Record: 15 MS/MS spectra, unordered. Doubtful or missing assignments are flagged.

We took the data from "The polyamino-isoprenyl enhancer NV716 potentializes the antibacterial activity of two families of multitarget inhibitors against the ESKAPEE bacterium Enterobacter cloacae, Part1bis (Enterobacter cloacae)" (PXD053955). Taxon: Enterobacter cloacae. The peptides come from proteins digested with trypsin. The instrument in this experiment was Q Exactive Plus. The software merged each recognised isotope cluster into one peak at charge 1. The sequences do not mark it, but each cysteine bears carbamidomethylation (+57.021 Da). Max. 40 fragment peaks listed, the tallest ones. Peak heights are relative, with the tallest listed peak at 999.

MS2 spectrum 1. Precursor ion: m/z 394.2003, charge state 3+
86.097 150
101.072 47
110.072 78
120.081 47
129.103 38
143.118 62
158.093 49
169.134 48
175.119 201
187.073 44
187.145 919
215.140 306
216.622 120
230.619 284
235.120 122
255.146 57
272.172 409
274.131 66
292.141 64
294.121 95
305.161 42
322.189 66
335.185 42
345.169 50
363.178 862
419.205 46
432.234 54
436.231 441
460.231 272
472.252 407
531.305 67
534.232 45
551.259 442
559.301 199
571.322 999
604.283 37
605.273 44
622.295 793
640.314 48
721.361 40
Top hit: PHGAPVADNFR, 0.90
Order taken from the database: P1-H2
Fragment ions: 110.072 [H immonium], 120.081 [F immonium], 158.093 [y1-NH3], 175.119 [y1], 187.073 [int. AD], 230.619 [b5 2+], 235.120 [b2], 274.131 [b3-H2O], 292.141 [b3], 305.161 [y2-NH3], 322.189 [y2], 335.185 [a4], 345.169 [b4-H2O], 363.178 [b4], 419.205 [y3-NH3], 432.234 [a5], 436.231 [y3], 460.231 [b5], 531.305 [a6], 534.232 [y4-NH3], 551.259 [y4], 559.301 [b6], 604.283 [y5-H2O], 605.273 [y5-NH3], 622.295 [y5], 721.361 [y6]

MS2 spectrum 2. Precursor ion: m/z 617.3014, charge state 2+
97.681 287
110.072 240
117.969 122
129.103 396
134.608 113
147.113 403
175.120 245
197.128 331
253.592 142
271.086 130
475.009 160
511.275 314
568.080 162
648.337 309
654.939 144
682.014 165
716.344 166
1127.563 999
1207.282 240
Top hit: unassigned

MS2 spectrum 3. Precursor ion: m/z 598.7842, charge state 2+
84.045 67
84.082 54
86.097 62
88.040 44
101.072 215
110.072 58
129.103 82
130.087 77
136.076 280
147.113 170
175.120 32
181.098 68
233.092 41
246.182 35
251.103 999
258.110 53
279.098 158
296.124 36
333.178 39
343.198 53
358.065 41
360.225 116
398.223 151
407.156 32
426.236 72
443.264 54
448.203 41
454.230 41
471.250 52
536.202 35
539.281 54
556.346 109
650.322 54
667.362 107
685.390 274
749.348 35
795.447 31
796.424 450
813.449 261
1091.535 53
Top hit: QYWSALDADK, 0.45
Fragment ions: 84.045 [Q-NH3 immonium], 84.082 [K-NH3 immonium], 86.097 [L/I immonium], 88.040 [D immonium], 101.072 [a1], 129.103 [y1-H2O], 130.087 [y1-NH3], 136.076 [Y immonium], 147.113 [y1], 333.178 [y3], 448.203 [y4], 749.348 [b6]

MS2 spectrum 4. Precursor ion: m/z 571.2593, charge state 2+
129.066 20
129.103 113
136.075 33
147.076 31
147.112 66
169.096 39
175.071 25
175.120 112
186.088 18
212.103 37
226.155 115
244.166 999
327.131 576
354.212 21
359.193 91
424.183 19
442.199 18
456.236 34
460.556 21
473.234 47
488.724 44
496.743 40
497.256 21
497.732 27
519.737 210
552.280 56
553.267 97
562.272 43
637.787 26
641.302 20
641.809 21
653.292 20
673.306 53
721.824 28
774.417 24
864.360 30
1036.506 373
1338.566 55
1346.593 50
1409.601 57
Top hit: no confident match

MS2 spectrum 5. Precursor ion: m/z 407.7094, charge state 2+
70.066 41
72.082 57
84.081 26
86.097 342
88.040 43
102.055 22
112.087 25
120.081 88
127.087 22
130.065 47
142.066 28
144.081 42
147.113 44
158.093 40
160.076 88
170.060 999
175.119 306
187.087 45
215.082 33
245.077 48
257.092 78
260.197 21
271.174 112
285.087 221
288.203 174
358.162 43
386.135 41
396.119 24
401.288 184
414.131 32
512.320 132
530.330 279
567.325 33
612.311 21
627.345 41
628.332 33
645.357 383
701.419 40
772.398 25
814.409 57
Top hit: not identified

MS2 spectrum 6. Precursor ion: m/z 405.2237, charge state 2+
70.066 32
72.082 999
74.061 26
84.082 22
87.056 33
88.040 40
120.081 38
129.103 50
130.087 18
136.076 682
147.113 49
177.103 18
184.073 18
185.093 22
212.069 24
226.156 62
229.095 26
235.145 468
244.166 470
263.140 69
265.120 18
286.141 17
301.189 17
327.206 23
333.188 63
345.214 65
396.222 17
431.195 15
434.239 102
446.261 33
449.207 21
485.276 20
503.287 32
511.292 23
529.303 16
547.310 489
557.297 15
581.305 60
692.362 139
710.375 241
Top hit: VYTTTPK, 0.98
Protein's organism: Enterobacter cloacae
Order taken from the database: none
Fragment ions: 70.066 [P immonium], 72.082 [V immonium], 74.061 [T immonium], 84.082 [K-NH3 immonium], 129.103 [y1-H2O], 130.087 [y1-NH3], 136.076 [Y immonium], 147.113 [y1], 226.156 [y2-H2O], 235.145 [a2], 244.166 [y2], 263.140 [b2], 265.120 [int. YT], 327.206 [y3-H2O], 345.214 [y3], 396.222 [p-H2O 2+], 446.261 [y4], 529.303 [y5-H2O], 547.310 [y5], 692.362 [y6-H2O], 710.375 [y6]

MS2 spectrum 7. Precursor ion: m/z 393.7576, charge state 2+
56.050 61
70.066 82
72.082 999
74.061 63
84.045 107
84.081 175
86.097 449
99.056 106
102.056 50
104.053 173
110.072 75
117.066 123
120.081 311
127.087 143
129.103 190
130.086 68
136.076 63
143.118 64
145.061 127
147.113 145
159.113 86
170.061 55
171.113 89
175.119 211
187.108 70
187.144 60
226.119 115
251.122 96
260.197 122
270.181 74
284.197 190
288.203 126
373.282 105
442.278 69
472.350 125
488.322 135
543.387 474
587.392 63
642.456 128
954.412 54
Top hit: GSVAVLIK, 0.95
Protein's organism: Enterobacter cloacae
Order taken from the database: G1-S2
Fragment ions: 72.082 [V immonium], 84.081 [K-NH3 immonium], 86.097 [L/I immonium], 117.066 [a2], 129.103 [y1-H2O], 130.086 [y1-NH3], 143.118 [int. VA-CO], 145.061 [b2], 147.113 [y1], 159.113 [int. SV-CO], 171.113 [int. VA], 187.108 [int. SV], 226.119 [b3-H2O], 260.197 [y2], 270.181 [int. VAV], 284.197 [int. AVL], 373.282 [y3], 472.350 [y4], 543.387 [y5], 642.456 [y6]

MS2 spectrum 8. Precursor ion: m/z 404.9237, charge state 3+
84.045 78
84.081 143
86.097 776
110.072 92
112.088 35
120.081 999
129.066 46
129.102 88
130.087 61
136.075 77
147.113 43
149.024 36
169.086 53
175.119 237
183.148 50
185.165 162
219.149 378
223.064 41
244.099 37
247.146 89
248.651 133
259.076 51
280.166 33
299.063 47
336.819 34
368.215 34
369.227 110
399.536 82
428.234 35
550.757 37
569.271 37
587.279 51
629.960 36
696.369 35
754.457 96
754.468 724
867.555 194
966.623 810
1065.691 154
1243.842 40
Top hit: FVVLPLVNRR, 0.65
Fragment ions: 86.097 [L/I immonium], 112.088 [R-NH3 immonium], 120.081 [F immonium], 175.119 [y1], 219.149 [a2], 247.146 [b2], 369.227 [y6-NH3 2+], 428.234 [y3-NH3], 754.468 [y6], 867.555 [y7], 966.623 [y8], 1065.691 [y9]

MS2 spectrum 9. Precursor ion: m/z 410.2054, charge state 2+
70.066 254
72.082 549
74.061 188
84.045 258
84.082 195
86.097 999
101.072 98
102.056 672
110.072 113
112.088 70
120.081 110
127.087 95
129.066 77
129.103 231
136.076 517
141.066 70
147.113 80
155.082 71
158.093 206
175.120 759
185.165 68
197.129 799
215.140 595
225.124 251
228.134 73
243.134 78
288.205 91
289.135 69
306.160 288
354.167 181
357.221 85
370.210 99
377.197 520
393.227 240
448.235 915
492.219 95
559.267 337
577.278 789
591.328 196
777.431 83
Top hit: ELEAAMR, 0.95
Protein's organism: Enterobacter cloacae
Order taken from the database: E1-L2
Fragment ions: 84.045 [E-H2O immonium], 86.097 [L/I immonium], 102.056 [a1], 112.088 [R-NH3 immonium], 158.093 [y1-NH3], 175.120 [y1], 215.140 [a2], 225.124 [b2-H2O], 243.134 [b2], 289.135 [y2-NH3], 306.160 [y2], 354.167 [b3-H2O], 377.197 [y3], 448.235 [y4], 559.267 [y5-H2O], 577.278 [y5]

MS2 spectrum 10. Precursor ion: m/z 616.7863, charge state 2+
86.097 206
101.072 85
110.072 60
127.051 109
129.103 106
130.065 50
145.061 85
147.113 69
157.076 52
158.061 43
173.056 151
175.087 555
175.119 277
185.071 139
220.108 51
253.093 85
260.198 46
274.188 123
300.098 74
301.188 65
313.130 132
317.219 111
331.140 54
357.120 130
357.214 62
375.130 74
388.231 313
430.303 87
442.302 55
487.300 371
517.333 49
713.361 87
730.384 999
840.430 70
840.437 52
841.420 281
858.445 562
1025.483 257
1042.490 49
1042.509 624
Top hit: no peptide assigned

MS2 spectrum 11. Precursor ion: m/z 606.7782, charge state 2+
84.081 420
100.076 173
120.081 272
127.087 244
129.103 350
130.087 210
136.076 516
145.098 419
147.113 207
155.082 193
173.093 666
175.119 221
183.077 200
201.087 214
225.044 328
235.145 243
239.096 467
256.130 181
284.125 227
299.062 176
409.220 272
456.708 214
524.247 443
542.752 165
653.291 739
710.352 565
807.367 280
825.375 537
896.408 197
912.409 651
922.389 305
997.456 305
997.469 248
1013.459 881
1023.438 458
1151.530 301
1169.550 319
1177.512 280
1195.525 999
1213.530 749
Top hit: no peptide assigned

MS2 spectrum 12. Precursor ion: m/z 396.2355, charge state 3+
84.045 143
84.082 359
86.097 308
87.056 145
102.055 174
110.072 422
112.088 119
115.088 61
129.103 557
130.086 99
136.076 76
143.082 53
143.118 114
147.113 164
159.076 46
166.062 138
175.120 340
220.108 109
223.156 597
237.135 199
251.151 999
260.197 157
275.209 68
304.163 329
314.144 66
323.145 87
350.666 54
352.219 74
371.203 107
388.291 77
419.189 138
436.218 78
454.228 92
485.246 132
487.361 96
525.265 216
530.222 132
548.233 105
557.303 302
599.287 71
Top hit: RVDNNTVLKK, 0.98
Order taken from the database: R1-D3
Fragment ions: 84.082 [K-NH3 immonium], 86.097 [L/I immonium], 87.056 [N immonium], 112.088 [R-NH3 immonium], 129.103 [y1-H2O], 130.086 [y1-NH3], 147.113 [y1], 275.209 [y2], 350.666 [b6 2+], 371.203 [b3], 388.291 [y3], 485.246 [b4], 487.361 [y4], 599.287 [b5]

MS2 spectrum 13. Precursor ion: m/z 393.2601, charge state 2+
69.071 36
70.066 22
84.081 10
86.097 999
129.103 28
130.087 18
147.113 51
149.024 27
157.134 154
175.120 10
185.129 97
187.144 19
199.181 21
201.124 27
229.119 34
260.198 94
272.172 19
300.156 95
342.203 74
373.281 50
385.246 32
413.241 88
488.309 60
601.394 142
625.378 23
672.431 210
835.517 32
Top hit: IAIDILK, 0.45; IALDLIK, 0.45
I/L variants: identical fragment masses.
Fragment ions under the best match: 84.081 [K-NH3 immonium], 86.097 [L/I immonium], 129.103 [y1-H2O], 130.087 [y1-NH3], 147.113 [y1], 157.134 [a2], 185.129 [b2], 201.124 [int. ID-CO], 229.119 [int. ID], 260.198 [y2], 300.156 [int. AID], 342.203 [int. IDI], 373.281 [y3], 385.246 [a4], 413.241 [b4], 488.309 [y4], 601.394 [y5], 672.431 [y6]

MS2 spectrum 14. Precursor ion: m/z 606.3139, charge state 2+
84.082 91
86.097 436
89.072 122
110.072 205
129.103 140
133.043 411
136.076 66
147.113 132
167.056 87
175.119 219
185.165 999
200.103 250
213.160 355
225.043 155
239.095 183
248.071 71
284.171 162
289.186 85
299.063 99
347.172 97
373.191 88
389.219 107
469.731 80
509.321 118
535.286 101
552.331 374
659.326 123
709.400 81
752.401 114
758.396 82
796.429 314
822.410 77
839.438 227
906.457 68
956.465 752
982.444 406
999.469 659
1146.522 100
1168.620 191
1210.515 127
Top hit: none found

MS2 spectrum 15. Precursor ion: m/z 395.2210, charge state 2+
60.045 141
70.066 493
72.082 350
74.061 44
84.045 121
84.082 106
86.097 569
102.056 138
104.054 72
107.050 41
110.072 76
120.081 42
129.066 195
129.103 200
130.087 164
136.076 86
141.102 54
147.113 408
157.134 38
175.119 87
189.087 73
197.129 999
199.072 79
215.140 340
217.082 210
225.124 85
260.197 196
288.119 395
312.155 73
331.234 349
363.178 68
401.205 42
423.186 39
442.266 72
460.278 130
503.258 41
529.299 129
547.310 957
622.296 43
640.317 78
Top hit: EISEALK, 0.95
Order taken from the database: E1-I2
Fragment ions: 60.045 [S immonium], 84.045 [E-H2O immonium], 84.082 [K-NH3 immonium], 86.097 [L/I immonium], 102.056 [a1], 129.103 [y1-H2O], 130.087 [y1-NH3], 147.113 [y1], 189.087 [int. SE-CO], 199.072 [int. SE-H2O], 215.140 [a2], 217.082 [int. SE], 225.124 [b2-H2O], 260.197 [y2], 288.119 [int. SEA], 312.155 [b3-H2O], 331.234 [y3], 401.205 [int. ISEA], 442.266 [y4-H2O], 460.278 [y4], 529.299 [y5-H2O], 547.310 [y5]